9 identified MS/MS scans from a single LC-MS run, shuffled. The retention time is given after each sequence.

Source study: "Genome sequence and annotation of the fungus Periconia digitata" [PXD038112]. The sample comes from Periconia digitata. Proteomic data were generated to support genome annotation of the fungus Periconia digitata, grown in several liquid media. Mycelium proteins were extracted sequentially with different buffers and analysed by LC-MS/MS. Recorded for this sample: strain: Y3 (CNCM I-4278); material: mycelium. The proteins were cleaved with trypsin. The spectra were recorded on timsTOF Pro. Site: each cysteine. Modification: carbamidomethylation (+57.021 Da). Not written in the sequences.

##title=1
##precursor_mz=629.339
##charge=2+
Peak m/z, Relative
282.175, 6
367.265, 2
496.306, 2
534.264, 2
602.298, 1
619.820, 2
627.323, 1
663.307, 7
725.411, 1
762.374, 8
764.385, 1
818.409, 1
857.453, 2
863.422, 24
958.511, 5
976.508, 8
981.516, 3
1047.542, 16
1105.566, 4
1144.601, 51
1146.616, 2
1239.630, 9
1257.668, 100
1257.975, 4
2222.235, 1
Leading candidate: IPAITVEMGQAK (firm, 99%)
Fragment ions: 282.18 = b3; 496.31 = b5; 534.26 = y5; 663.31 = y6; 762.37 = y7; 863.42 = y8; 976.51 = y9; 1047.54 = y10; 1144.60 = y11; 1257.67 = prec
Eluted at 27.5 min

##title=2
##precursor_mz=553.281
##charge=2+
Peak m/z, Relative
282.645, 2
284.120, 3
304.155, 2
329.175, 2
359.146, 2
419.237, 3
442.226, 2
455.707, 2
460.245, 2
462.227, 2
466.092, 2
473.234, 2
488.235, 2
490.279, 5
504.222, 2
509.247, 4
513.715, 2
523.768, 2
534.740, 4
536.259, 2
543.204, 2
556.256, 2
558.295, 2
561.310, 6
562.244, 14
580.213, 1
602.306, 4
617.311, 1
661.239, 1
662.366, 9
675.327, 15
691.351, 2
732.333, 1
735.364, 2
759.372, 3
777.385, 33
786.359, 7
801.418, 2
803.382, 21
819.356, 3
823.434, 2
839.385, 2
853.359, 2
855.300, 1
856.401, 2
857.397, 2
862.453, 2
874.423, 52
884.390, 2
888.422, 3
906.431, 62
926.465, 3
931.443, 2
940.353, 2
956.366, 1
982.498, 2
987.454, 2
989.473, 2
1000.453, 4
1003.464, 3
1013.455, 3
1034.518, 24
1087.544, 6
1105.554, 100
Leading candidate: AKEDTAAIMR (firm, 99%)
Fragment ions: 329.18 = b3; 419.24 = y3; 490.28 = y4; 509.25 = y9-NH3^2; 561.31 = y5; 662.37 = y6; 759.37 = y7-H2O; 777.39 = y7; 888.42 = y8-H2O; 906.43 = y8; 931.44 = b9; 1034.52 = y9; 1105.55 = prec
Probable co-eluting peptide: TEAQIEEER/2 at m/z 552.76, with 562.24 = y4; 675.33 = y5; 803.38 = y6; 874.42 = y7; 1003.46 = y8
Eluted at 9.5 min

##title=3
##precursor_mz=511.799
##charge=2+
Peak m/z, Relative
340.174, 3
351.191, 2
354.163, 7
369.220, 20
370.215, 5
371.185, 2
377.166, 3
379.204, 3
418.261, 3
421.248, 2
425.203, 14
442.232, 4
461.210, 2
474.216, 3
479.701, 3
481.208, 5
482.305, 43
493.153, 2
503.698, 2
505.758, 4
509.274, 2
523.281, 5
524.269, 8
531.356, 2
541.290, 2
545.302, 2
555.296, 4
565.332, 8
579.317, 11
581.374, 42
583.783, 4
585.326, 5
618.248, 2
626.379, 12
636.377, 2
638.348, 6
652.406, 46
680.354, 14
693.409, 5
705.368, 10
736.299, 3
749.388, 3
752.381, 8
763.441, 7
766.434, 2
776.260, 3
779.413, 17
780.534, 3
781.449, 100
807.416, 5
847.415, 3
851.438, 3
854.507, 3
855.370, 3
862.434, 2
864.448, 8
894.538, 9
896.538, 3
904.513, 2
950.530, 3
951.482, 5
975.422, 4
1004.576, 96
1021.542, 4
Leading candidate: QLEAVLPPR (firm, 99%)
Fragment ions: 354.16 = b3-NH3; 369.22 = y3; 371.19 = b3; 425.20 = b4-NH3; 442.23 = b4; 482.31 = y4; 523.28 = b5-H2O; 524.27 = b5-NH3; 541.29 = b5; 581.37 = y5; 636.38 = b6-H2O; 652.41 = y6; 763.44 = y7-H2O; 781.45 = y7; 894.54 = y8
Eluted at 22.5 min

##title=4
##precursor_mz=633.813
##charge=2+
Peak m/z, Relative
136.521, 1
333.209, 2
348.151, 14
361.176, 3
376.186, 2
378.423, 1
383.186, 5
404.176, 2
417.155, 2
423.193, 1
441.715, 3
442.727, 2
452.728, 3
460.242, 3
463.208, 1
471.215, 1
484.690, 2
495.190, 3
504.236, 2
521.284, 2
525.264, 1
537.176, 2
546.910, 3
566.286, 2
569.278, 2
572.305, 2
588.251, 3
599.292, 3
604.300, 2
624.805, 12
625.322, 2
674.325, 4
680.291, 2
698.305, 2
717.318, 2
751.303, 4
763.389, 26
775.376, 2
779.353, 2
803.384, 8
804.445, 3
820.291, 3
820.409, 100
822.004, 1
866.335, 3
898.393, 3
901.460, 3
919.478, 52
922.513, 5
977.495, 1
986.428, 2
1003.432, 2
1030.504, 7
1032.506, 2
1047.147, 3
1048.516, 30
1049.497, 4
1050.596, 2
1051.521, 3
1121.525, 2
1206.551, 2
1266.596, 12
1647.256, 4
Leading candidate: AFEVGQNTSSVK (firm, 99%)
Fragment ions: 333.21 = y3; 348.15 = b3; 376.19 = int. FEV; 460.24 = y9^2; 504.24 = b5; 521.28 = y5; 624.81 = prec-H2O^2; 763.39 = y7; 803.38 = y8-NH3; 820.41 = y8; 901.46 = y9-H2O; 919.48 = y9; 1003.43 = b10-H2O; 1030.50 = y10-H2O; 1048.52 = y10
Eluted at 14.3 min

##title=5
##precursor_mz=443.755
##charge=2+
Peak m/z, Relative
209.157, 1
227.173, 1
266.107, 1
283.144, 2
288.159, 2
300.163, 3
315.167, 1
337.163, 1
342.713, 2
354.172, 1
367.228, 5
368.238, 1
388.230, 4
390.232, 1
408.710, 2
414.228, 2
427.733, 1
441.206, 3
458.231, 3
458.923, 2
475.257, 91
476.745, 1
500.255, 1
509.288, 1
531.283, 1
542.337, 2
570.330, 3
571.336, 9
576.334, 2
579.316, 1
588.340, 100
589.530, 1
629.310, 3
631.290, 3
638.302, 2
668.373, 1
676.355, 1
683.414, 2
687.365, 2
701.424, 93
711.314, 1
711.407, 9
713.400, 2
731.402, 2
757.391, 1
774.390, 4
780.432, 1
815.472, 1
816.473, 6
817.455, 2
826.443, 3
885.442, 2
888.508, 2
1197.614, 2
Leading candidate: ANLLSNVR (firm, 99%)
Fragment ions: 227.17 = int. LL; 388.23 = y3; 414.23 = int. LSNV; 458.23 = y4-NH3; 475.26 = y4; 570.33 = y5-H2O; 588.34 = y5; 683.41 = y6-H2O; 701.42 = y6; 815.47 = y7
Eluted at 17.1 min

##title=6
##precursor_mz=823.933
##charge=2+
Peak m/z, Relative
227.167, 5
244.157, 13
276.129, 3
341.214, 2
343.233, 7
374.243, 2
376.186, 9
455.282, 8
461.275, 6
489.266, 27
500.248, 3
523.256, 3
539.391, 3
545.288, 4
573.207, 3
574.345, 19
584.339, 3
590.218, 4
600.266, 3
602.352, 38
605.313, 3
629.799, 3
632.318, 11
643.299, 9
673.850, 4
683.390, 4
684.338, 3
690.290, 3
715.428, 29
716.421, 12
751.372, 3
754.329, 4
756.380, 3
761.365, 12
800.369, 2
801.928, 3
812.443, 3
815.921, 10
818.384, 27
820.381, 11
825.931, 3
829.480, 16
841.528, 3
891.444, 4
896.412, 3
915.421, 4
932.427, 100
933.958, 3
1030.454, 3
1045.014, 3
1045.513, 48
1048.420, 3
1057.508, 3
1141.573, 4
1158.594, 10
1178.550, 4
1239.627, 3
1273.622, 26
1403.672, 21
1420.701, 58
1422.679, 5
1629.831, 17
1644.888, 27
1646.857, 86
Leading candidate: LIFDLINGESSDVPK (firm, 99%)
Fragment ions: 341.21 = int. LIN; 343.23 = y3; 374.24 = b3; 376.19 = int. IFD; 461.28 = a4; 489.27 = b4; 523.26 = y10^2; 545.29 = y5; 584.34 = b5-H2O; 602.35 = b5; 632.32 = y6; 715.43 = b6; 761.37 = y7; 800.37 = y8-H2O; 812.44 = b7-NH3; 818.38 = y8; 829.48 = b7; 932.43 = y9; 1045.51 = y10; 1141.57 = y11-NH3; 1158.59 = y11; 1273.62 = y12; 1403.67 = y13-NH3; 1420.70 = y13; 1646.86 = prec
Eluted at 37.6 min

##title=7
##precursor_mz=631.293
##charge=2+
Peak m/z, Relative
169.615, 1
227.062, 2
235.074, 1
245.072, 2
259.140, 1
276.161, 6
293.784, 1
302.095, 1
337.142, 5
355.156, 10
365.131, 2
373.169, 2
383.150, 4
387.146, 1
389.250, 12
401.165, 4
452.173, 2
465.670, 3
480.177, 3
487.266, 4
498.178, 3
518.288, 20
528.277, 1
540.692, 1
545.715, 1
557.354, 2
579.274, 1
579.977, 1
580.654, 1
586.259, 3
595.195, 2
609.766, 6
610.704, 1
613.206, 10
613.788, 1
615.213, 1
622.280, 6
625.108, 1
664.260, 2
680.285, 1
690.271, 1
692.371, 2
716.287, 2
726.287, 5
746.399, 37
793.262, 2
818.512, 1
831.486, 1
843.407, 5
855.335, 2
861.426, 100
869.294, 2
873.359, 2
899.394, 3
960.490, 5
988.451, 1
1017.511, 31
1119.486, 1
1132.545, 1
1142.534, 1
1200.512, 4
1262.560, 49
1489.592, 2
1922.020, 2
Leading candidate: EDGVDDLEITR (firm, 99%)
Fragment ions: 227.06 = b2-H2O; 245.07 = b2; 259.14 = y2-NH3; 276.16 = y2; 302.10 = b3; 373.17 = a4; 383.15 = b4-H2O; 387.15 = int. DGVD; 389.25 = y3; 401.17 = b4; 498.18 = b5-H2O; 518.29 = y4; 613.21 = b6-H2O; 622.28 = prec-H2O^2; 726.29 = b7-H2O; 746.40 = y6; 843.41 = y7-H2O; 855.34 = b8-H2O; 861.43 = y7; 960.49 = y8; 1017.51 = y9; 1132.55 = y10
Eluted at 25.4 min

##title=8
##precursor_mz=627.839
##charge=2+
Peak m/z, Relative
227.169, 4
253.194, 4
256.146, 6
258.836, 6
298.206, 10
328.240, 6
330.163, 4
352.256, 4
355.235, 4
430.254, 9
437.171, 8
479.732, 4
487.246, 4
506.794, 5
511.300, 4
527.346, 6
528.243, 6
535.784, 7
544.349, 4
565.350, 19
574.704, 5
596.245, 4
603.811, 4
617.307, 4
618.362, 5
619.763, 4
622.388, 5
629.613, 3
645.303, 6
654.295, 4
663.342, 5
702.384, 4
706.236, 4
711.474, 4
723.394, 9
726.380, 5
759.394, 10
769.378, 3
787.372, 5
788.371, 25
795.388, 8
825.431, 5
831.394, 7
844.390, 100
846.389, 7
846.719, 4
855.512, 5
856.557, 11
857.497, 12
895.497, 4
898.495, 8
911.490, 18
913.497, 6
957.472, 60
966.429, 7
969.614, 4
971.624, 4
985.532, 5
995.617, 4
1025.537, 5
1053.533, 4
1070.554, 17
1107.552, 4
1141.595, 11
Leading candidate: LAIIGGNADPWK (firm, 99%)
Fragment ions: 298.21 = b3; 355.24 = int. AIIG; 528.24 = y4-NH3; 535.78 = y10^2; 787.37 = y7; 825.43 = b9; 844.39 = y8; 957.47 = y9; 1053.53 = y10-NH3; 1070.55 = y10; 1141.60 = y11
Eluted at 31.4 min

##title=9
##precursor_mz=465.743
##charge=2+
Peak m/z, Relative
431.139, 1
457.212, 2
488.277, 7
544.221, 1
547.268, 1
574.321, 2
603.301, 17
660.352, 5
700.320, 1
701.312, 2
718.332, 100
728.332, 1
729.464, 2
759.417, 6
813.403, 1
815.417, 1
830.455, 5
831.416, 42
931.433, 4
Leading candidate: VLDDEAIR (firm, 99%)
Fragment ions: 431.14 = int. DDEA; 488.28 = y4; 603.30 = y5; 700.32 = y6-H2O; 701.31 = y6-NH3; 718.33 = y6; 813.40 = y7-H2O; 831.42 = y7
Eluted at 15.9 min